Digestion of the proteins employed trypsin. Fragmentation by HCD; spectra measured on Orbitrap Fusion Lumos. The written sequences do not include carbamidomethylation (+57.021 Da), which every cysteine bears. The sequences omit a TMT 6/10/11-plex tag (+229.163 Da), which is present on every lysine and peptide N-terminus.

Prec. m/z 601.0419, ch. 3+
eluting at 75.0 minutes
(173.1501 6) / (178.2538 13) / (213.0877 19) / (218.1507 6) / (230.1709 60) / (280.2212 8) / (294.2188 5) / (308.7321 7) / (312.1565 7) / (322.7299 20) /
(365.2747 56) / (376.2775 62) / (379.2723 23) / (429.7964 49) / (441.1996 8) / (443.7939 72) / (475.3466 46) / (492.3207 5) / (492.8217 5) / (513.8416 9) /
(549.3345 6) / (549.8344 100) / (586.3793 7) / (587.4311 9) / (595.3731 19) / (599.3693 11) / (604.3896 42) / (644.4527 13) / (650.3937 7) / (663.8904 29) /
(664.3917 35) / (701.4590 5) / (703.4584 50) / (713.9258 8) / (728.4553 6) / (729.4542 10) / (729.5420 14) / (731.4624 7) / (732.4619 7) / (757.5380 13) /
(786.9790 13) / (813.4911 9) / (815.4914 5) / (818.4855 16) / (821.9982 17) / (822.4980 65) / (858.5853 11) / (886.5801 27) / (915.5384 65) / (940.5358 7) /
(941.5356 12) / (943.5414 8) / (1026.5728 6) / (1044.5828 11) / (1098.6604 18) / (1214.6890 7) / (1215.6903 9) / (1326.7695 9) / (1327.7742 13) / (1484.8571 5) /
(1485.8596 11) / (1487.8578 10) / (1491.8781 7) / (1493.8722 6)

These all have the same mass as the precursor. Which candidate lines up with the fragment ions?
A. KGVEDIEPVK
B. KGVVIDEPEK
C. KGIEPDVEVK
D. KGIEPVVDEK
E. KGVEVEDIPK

Answer: C

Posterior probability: 0.99
Marked peaks:
213.0877: internal-PD
230.1709: whole tag
294.2188: b1++
312.1565: internal-PDV
322.7299: b2++
376.2775: y1+
379.2723: b3++
441.1996: internal-EPDV
443.7939: b4++
475.3466: y2+
492.3207: b5++
492.8217: b5++ 13C
549.8344: b6++
586.3793: y3-H2O+
587.4311: b1+
599.3693: b7++
604.3896: y3+
644.4527: b2+
663.8904: b8++
664.3917: b8++ 13C
703.4584: y4+
729.5420: a3+
757.5380: b3+
818.4855: y5+
858.5853: a4+
886.5801: b4+
915.5384: y6+
1026.5728: y7-H2O+
1044.5828: y7+
1098.6604: b6+
1214.6890: y9+
1215.6903: y9+ 13C
1326.7695: b8+
1327.7742: b8+ 13C